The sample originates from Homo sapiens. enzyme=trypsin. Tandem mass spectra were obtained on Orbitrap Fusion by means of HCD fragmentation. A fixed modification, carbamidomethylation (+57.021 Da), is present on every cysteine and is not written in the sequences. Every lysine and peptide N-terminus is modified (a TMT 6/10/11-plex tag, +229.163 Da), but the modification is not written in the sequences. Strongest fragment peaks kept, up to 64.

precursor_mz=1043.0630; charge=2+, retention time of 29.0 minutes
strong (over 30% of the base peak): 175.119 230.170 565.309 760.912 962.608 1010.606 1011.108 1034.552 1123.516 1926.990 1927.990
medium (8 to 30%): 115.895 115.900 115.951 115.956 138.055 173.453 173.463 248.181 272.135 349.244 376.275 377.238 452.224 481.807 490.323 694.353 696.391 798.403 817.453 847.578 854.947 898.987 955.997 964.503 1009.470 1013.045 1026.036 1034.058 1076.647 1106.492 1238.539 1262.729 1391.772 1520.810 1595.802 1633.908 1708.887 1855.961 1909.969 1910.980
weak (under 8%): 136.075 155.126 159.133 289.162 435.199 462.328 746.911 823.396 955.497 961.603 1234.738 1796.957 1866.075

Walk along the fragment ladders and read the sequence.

Since the precursor at m/z 1043.0630 has charge 2+, its neutral mass is 2084.111 Da.

y ions: C-terminus first, starting mass water plus a proton (19.018):
y1 175.119: +156.101 = R
y2 289.162: +114.043 = N
y3 452.224: +163.062 = Y
y4 565.309: +113.085 = L/I
y5 694.353: +129.044 = E
y6 823.396: +129.043 = E
y7 1009.470: +186.074 = W
y8 1123.516: +114.046 = N
y9 1238.539: +115.023 = D
y10 1595.802: +357.263 = K(+229.16)
y11 1708.887: +113.085 = L/I
From the last y ion to the intact peptide (MH+): 376.23 = F with the terminal +229.16

b ions: N-terminus first, starting mass one proton (1.007):
b1 377.238: +376.231 = F with the terminal +229.16
b2 490.323: +113.085 = L/I
b3 847.578: +357.255 = K(+229.16)
b4 962.608: +115.030 = D
b5 1076.647: +114.039 = N
b6 1262.729: +186.082 = W
b7 1391.772: +129.043 = E
b8 1520.810: +129.038 = E
b9 1633.908: +113.098 = L/I
b10 1796.957: +163.049 = Y
Between the last b ion and the whole peptide (MH+ - H2O): 270.15 = a mass that would fit N + R

Match = FIKDNWEELYNR, mass (calc.) = 2084.110 Da. The mass differences alone cannot distinguish L from I.

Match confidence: firm
What each peak is: parent-NH3(2+) = 1034.552 | y8 = 1123.516 | b4 = 962.608 | tag ion = 230.170 | b8(2+) = 760.912 | y4 = 565.309 | y1 = 175.119 | y5 = 694.353 | b9(2+) = 817.453 | b1 = 377.238 | parent-H2O(2+) = 1034.058 | y9 = 1238.539 | b11(2+) = 955.997 | b8 = 1520.810 | b7 = 1391.772 | y11 = 1708.887 | y10 = 1595.802 | b2 = 490.323 | y11(2+) = 854.947 | y8-NH3 = 1106.492 | b3 = 847.578 | b5 = 1076.647 | b7(2+) = 696.391 | b10(2+) = 898.987 | y2-NH3 = 272.135 | y7 = 1009.470 | a1 = 349.244 | y3 = 452.224 | b9 = 1633.908 | y10(2+) = 798.403 | b6 = 1262.729 | y6 = 823.396 | y2 = 289.162 | imm(Y) = 136.075 | a2 = 462.328 | b10 = 1796.957 | a6 = 1234.738 | y3-NH3 = 435.199